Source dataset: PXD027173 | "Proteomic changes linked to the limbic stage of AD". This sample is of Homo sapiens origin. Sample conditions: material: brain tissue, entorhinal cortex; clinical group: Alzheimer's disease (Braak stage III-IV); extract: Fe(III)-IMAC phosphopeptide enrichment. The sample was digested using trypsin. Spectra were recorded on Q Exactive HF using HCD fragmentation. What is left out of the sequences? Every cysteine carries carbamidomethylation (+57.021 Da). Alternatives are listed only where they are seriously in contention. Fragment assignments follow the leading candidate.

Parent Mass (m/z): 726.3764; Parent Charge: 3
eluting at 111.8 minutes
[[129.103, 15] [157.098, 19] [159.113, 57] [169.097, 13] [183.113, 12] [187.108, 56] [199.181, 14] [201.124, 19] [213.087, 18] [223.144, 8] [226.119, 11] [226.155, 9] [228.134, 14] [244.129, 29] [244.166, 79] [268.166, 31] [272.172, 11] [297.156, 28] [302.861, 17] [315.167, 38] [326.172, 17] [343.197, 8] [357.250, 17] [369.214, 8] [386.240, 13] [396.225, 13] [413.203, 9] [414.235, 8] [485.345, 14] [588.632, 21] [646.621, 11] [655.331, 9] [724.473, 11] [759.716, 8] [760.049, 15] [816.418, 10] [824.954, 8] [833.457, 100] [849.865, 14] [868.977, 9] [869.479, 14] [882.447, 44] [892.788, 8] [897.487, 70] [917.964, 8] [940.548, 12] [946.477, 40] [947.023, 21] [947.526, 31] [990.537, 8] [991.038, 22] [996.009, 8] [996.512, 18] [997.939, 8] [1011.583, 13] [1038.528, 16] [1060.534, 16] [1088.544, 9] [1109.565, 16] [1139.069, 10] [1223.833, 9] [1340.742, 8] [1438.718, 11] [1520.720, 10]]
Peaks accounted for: [(129.10, "y1-H2O"), (157.10, "internal VG"), (159.11, "a2"), (169.10, "b2-H2O"), (183.11, "internal LS-H2O"), (187.11, "b2"), (201.12, "internal LS"), (213.09, "internal PD"), (226.12, "internal GAP"), (226.16, "y2-H2O"), (228.13, "internal VGA"), (244.13, "internal SVG"), (244.17, "y2"), (268.17, "b3-H2O"), (315.17, "internal SVGA"), (326.17, "internal PDL"), (343.20, "b4"), (357.25, "y3"), (386.24, "a5"), (396.23, "b5-H2O"), (413.20, "internal PDLS"), (414.24, "b5"), (485.35, "y4"), (655.33, "internal PDLSLE"), (724.47, "y7-H3PO4"), (833.46, "y16-H3PO4²⁺"), (868.98, "y17-H3PO4²⁺"), (869.48, "y17-H3PO4²⁺ iso1"), (882.45, "y16²⁺"), (897.49, "y18-H3PO4²⁺"), (917.96, "y17²⁺"), (940.55, "y9-H3PO4"), (946.48, "y18²⁺"), (947.02, "y19-H3PO4²⁺"), (947.53, "y19-H3PO4²⁺ iso1"), (990.54, "y20-H3PO4²⁺"), (996.01, "y19²⁺"), (996.51, "y19²⁺ iso1"), (1011.58, "y10-H3PO4"), (1038.53, "y9"), (1109.57, "y10"), (1340.74, "y13-H3PO4"), (1438.72, "y13")]
Proposed sequence: VSVGAPDLSLEASEGS[+79.9663]IKLPK - 0.90; else VSVGAPDLSLEAS[+79.9663]EGSIKLPK - 0.05
Same sequence; the site is what is uncertain.
Molecular formula: C92H158N23O35P | Theoretical neutral mass: 2176.1028 Da | Share of listed intensity explained: 79% | Backbone bonds with an ion: 10 of 20 | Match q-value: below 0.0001 | Species: Homo sapiens | Residues the ladder does not order: V1-S2, P6-L8, S9-E11, S13-I17, P20-K21